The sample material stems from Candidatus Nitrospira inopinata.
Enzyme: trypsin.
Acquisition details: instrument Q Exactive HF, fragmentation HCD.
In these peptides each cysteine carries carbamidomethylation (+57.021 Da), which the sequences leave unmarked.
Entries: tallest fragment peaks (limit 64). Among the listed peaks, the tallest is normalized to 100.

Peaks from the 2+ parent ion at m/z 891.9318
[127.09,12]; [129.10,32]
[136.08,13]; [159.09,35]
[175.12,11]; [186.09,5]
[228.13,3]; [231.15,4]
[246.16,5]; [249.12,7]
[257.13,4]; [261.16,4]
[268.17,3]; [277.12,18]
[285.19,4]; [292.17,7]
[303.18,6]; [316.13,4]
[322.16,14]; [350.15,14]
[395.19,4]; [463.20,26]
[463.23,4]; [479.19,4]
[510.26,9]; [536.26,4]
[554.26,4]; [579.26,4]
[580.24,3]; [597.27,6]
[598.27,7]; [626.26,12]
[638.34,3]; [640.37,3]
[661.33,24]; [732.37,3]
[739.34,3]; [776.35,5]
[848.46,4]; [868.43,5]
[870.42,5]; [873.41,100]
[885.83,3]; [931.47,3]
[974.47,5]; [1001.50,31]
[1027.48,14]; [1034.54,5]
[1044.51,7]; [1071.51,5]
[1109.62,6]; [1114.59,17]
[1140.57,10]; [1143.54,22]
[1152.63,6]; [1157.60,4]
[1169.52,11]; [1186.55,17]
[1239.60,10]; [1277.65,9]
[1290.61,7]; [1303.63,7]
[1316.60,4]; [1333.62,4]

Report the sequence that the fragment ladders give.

Precursor at m/z 891.9318 and 2+, hence neutral mass 1781.849 Da.

Take water plus a proton (19.018) as the start and read the y series from the C-terminus:
y1 175.12: +156.10 = R
y2 246.16: +71.04 = A
y3 303.18: +57.02 = G
y? 661.33: +358.15 = a gap of unknown composition
y? 776.35: +115.02 = D
y? 873.41: +97.06 = P
y? 1044.51: +171.10 = K(+43.01)
y? 1157.60: +113.09 = L/I
Gap from the last y ion to MH+: 625.26 = a gap of unknown composition

Series: b; read from: N-terminus; start: a proton (1.007):
b2 277.12: +276.11 = possibly E + F
b3 463.20: +186.08 = W
b4 626.26: +163.06 = Y
b5 739.34: +113.08 = L/I

Combined: [gap 276.11]WYLK[Carbamyl]PD[gap 358.15]GAR. These steps give only the mass of each gap. L stands for leucine or isoleucine, which have the same mass.

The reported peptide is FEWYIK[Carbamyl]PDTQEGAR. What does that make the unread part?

276.11: FE, 276.111 by calculation
358.15: TQE, 358.149 by calculation
Calculated mass 1781.837 Da; observed 1781.849 Da.

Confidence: strong
Ion assignments:
873.41	y8
159.09	immonium W
463.20	b3
661.33	y6
277.12	b2
322.16	int WY-CO
1027.48	y9-NH3
350.15	int WY
136.08	immonium Y
626.26	b4
175.12	y1
1140.57	y10-NH3
249.12	a2
598.27	a4
1303.63	y11-NH3
1044.51	y9
303.18	y3
246.16	y2
776.35	y7
463.23	int WYI
479.19	int EWY
285.19	int IK[Carbamyl]
1157.60	y10
316.13	int EW
1333.62	b10-H2O
739.34	b5